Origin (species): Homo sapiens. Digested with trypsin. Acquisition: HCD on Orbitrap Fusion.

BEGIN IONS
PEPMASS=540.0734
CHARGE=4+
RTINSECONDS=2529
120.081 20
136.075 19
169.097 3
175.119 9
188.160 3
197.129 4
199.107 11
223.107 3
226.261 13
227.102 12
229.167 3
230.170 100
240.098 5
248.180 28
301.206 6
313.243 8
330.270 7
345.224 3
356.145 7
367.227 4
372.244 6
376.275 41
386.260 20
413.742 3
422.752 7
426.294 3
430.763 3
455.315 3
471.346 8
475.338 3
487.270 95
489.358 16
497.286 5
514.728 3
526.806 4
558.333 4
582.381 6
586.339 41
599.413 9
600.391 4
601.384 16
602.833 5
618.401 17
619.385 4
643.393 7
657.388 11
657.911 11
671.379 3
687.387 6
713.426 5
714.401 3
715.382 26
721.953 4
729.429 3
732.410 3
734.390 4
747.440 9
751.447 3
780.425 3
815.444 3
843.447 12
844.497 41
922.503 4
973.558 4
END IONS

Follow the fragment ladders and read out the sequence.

Precursor (4+) at m/z 540.0734: neutral mass 2156.264 Da.

The y series is read from the C-terminus and starts from water plus a proton (19.018):
y1 376.275: +357.257 = K(+229.16)
y2 489.358: +113.083 = L/I
y3 618.401: +129.043 = E
y4 747.440: +129.039 = E
y5 844.497: +97.057 = P
The whole peptide (MH+) lies 1312.77 above the last y ion, matching an unread stretch

b ladder, starting at 1.007 for a proton, read from the N-terminus:
b1 301.206: +300.199 = A with the terminal +229.16
b2 372.244: +71.038 = A
b3 487.270: +115.026 = D
b4 586.339: +99.069 = V
b5 715.382: +129.043 = E
b6 843.447: +128.065 = Q

The complement of y 844.497 lies 470.34 from b 843.447: possibly K(+229.16) + L/I (order not shown)

Result: (tmt)-AADVEQ<gap 470.34>PEELK(tmt), incomplete where a mass is shown. Any L could be I.

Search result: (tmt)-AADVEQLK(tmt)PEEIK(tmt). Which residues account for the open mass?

470.34 Da is LK(tmt), whose residues add up to 470.342.
Whole peptide: calculated 2156.266 Da, measured 2156.264.

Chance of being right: 99%
Fragment assignments:
ion	m/z
whole tag	230.170
b3	487.270
y1	376.275
b4	586.339
y5	844.497
b5	715.382
y3	618.401
y2	489.358
y6^2	601.384
b6	843.447
int. PE	227.102
b8^2	657.388
int. PE-CO	199.107
y4	747.440
y2-H2O	471.346
y5^2	422.752
int. PEE	356.145
a5	687.387
b2	372.244
b1	301.206
y8^2	721.953
y3-H2O	600.391
y4-H2O	729.429
int. K(tmt)P	455.315
y5-H2O^2	413.742
a6	815.444